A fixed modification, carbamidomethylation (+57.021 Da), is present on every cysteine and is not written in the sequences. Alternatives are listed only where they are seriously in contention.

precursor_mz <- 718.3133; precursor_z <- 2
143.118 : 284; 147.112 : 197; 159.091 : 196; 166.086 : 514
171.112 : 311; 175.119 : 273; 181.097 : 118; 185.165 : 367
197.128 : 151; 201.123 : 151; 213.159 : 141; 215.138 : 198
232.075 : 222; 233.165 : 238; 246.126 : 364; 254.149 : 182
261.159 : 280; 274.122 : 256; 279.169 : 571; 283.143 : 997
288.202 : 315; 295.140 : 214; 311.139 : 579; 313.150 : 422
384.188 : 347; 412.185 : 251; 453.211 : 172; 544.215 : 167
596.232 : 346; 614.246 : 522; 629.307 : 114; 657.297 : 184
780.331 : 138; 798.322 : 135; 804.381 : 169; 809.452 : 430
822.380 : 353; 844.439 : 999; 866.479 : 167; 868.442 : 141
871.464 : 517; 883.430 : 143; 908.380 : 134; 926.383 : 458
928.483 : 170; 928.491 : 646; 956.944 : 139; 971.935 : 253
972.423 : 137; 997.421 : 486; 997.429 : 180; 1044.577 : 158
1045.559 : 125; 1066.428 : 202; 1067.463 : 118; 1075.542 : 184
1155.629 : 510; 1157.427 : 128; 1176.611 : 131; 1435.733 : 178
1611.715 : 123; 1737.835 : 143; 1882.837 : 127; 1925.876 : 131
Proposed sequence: FYTSDPSQACLF
Assignment confidence: 99%
Not ruled out: none found
PTMs: only the fixed ones
Calculated monoisotopic mass: 1434.6126 Da
Precursor mass error: -0.4 ppm
Matched intensity: 39%
Backbone bonds with an ion: 8 of 11
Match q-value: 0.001
From protein: Exostosin-1 (EXT1, Q16394)
Position in protein: 143-154
Precursor neutral mass: 1434.612 Da
Termini: one end was not made by the enzyme
Matched peaks:
143.118 : 284 (n/a); 147.112 : 197 (n/a); 159.091 : 196 (n/a); 166.086 : 514 (y_1)
171.112 : 311 (n/a); 175.119 : 273 (n/a); 181.097 : 118 (n/a); 185.165 : 367 (n/a)
197.128 : 151 (n/a); 201.123 : 151 (n/a); 213.159 : 141 (n/a); 215.138 : 198 (n/a)
232.075 : 222 (n/a); 233.165 : 238 (n/a); 246.126 : 364 (n/a); 254.149 : 182 (n/a)
261.159 : 280 (y_2-H2O); 274.122 : 256 (n/a); 279.169 : 571 (y_2); 283.143 : 997 (a_2)
288.202 : 315 (n/a); 295.140 : 214 (PSQ-H2O internal); 311.139 : 579 (b_2); 313.150 : 422 (PSQ internal)
384.188 : 347 (a_3); 412.185 : 251 (b_3); 453.211 : 172 (n/a); 544.215 : 167 (PSQAC internal)
596.232 : 346 (b_5-H2O); 614.246 : 522 (b_5); 629.307 : 114 (n/a); 657.297 : 184 (PSQACL internal)
780.331 : 138 (b_7-H2O); 798.322 : 135 (b_7); 804.381 : 169 (y_7-H2O); 809.452 : 430 (n/a)
822.380 : 353 (y_7); 844.439 : 999 (n/a); 866.479 : 167 (n/a); 868.442 : 141 (n/a)
871.464 : 517 (n/a); 883.430 : 143 (n/a); 908.380 : 134 (b_8-H2O); 926.383 : 458 (b_8)
928.483 : 170 (n/a); 928.491 : 646 (n/a); 956.944 : 139 (n/a); 971.935 : 253 (n/a)
972.423 : 137 (n/a); 997.421 : 486 (n/a); 997.429 : 180 (b_9); 1044.577 : 158 (n/a)
1045.559 : 125 (n/a); 1066.428 : 202 (n/a); 1067.463 : 118 (n/a); 1075.542 : 184 (n/a)
1155.629 : 510 (n/a); 1157.427 : 128 (n/a); 1176.611 : 131 (n/a); 1435.733 : 178 (n/a)
1611.715 : 123 (n/a); 1737.835 : 143 (n/a); 1882.837 : 127 (n/a); 1925.876 : 131 (n/a)

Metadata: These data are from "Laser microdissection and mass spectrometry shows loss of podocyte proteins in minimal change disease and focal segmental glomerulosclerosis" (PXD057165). This one is from Homo sapiens. Experimental condition: material: kidney glomeruli (laser-microdissected, FFPE biopsy); clinical group: membranous nephropathy. Enzyme used for proteolysis: trypsin. These spectra were measured on Q Exactive.